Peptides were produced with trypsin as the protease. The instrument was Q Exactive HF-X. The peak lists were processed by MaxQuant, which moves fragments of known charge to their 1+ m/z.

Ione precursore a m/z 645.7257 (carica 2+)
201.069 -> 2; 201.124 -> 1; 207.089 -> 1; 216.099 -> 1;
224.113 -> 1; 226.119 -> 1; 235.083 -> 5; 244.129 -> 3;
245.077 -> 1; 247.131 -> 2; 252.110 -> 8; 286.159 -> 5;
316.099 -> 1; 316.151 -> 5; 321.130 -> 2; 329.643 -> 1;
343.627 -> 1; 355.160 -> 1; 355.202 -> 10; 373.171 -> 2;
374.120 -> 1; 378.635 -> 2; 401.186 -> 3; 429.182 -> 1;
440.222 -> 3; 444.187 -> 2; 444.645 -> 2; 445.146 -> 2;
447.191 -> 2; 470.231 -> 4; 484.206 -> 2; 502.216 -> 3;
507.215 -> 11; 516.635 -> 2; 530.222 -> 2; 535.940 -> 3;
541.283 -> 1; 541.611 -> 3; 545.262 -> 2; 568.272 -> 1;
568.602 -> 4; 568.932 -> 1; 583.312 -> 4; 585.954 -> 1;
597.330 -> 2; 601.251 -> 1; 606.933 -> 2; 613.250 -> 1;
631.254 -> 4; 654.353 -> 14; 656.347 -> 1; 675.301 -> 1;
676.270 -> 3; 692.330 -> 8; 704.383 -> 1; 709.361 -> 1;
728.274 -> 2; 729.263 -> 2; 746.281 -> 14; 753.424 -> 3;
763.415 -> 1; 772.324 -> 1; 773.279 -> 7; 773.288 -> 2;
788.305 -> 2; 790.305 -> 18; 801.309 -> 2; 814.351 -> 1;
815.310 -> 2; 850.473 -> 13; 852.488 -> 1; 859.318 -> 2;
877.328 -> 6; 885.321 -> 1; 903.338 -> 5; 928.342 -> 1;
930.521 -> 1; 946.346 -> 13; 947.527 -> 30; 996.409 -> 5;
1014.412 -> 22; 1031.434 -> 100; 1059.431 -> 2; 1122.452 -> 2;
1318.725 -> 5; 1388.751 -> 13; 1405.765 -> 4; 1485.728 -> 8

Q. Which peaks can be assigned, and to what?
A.
247.131	y2 +LD
244.129	b2 +KD
373.171	b3 +E
502.216	b4 +E
631.254	b5 +E
746.281	b6 +D
877.328	b7 +M
316.151	y3-H3PO4
447.191	y4-H3PO4
226.119	b2-H2O
355.160	b3-H2O
484.206	b4-H2O
613.250	b5-H2O
728.274	b6-H2O
729.263	b6-NH3
859.318	b7-H2O
946.346	b8-H3PO4
1059.431	b9-H3PO4
530.222	b9-H3PO4++

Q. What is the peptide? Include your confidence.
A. KDEEEDMS(ph)LD (prob. 0.99)

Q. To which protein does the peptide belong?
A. Proteasomal ubiquitin receptor ADRM1 (ADRM1, Q16186), residues 398 to 407.